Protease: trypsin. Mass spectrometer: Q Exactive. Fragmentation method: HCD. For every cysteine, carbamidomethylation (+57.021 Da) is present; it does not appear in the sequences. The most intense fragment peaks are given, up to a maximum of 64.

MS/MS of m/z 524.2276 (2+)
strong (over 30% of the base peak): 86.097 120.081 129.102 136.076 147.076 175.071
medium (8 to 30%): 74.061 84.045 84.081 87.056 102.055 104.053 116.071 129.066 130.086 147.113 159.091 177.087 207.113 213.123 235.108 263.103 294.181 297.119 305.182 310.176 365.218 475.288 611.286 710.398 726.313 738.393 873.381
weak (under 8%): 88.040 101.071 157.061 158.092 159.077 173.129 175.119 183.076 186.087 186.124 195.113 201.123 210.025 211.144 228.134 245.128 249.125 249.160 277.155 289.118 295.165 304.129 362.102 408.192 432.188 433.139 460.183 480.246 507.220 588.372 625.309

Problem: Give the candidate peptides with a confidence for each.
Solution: SSFDMDAFK (firm, 99%)

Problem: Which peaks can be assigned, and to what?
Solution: 120.081 [immonium F], 147.076 [a2], 129.102 [y1-H2O], 175.071 [b2], 726.313 [y6], 147.113 [y1], 611.286 [y5], 873.381 [y7], 84.081 [immonium K-NH3], 294.181 [y2], 365.218 [y3], 104.053 [immonium M], 130.086 [y1-NH3], 480.246 [y4], 277.155 [y2-NH3], 433.139 [internal DMDA], 88.040 [immonium D], 304.129 [b3-H2O], 362.102 [internal DMD], 157.061 [b2-H2O]

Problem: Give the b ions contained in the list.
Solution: b2.

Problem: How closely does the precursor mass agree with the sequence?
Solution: Taking 524.2262 as the calculated m/z, the error equals +2.6 ppm.

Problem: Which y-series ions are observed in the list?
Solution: y1, y2, y3, y4, y5, y6 and y7.